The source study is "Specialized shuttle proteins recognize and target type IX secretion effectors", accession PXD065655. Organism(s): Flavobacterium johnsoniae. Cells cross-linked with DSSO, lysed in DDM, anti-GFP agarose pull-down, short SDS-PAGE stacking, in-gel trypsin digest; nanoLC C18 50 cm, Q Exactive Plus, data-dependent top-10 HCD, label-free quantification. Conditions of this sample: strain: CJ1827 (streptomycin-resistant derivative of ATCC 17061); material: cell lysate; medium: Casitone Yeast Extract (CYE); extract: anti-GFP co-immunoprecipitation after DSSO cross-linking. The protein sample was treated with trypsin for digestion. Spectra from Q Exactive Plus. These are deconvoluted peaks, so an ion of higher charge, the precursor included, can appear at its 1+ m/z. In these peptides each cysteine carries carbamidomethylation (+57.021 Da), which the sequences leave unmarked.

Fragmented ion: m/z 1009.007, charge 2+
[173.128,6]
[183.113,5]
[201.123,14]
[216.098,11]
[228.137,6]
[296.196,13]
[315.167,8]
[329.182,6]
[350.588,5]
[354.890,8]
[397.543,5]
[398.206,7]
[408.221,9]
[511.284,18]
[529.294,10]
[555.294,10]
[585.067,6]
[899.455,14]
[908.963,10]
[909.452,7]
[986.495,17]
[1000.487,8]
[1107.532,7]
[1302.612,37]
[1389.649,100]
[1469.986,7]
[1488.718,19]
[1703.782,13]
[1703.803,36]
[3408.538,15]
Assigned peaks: 173.128 [a2]; 183.113 [b2-H2O]; 201.123 [b2]; 216.098 [int. SQ]; 296.196 [b3-H2O]; 315.167 [int. SQV]; 329.182 [int. ISQ]; 408.221 [y3]; 511.284 [b5-H2O]; 529.294 [b5]; 555.294 [y4]; 899.455 [y7]; 908.963 [y16++]; 986.495 [y8]; 1000.487 [precursor-NH3++]; 1302.612 [y11]; 1389.649 [y12]; 1488.718 [y13]; 1703.803 [y15]
Match: VTISQVSGCVSSKEFNFK
Certainty: 0.99
Elemental formula: C88H141N23O29S; Calculated mass: 2015.9986 Da; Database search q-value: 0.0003; From protein: SprC (sprC, A1E5U3); Protein's organism: Flavobacterium johnsoniae; Observed mass: 2015.999 Da; Residues whose order the peaks leave open: V1-T2, S4-Q5, G8-V10, S12-E14, N16-K18